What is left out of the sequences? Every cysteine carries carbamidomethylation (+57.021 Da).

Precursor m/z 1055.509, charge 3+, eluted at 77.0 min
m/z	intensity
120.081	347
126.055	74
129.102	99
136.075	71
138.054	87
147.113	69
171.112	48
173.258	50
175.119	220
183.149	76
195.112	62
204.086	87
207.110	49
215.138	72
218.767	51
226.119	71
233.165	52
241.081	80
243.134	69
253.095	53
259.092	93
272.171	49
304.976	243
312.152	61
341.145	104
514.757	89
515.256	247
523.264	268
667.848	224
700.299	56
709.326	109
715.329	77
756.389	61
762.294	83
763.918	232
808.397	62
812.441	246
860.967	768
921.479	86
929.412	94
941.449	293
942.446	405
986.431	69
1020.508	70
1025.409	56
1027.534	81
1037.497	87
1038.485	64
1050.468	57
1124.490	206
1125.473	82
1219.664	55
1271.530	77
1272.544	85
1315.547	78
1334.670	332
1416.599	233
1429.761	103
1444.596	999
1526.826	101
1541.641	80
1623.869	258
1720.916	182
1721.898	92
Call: RGGGGSGGGGTQGAEEEPPPPLQAVLVADSFNR - 0.90
PTMs: none | Explained intensity: 55% | Source protein: Translation initiation factor eIF2B subunit epsilon (Eif2b5, Q8CHW4) | Precursor neutral mass: 3163.505 Da | Residues the ladder does not order: R1-G10, T11-Q12, A14-E16, P21-L22, A24-V25, A28-D29, S30-N32
Matched peaks: 175.119 y1 | 523.264 y4 | 709.326 y6 | 808.397 y7 | 921.479 y8 | 1219.664 y11 | 1429.761 y13 | 1526.826 y14 | 763.918 y14^2+ | 1623.869 y15 | 812.441 y15^2+ | 1720.916 y16 | 860.967 y16^2+ | 700.299 b10 | 929.412 b12 | 986.431 b13 | 1315.547 b16 | 1444.596 b17 | 1541.641 b18 | 1037.497 b23^2+ | 1416.599 a17 | 171.112 int. AV | 195.112 int. PP | 241.081 int. EE-H2O | 259.092 int. EE | 120.081 imm. F

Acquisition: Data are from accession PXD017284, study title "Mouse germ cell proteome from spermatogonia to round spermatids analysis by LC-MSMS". Taxon: Mus musculus. Recorded for this sample: material: male germ cells; fraction: fraction 1. The digesting enzyme was trypsin. Note that the data were acquired on Q Exactive HF with HCD fragmentation.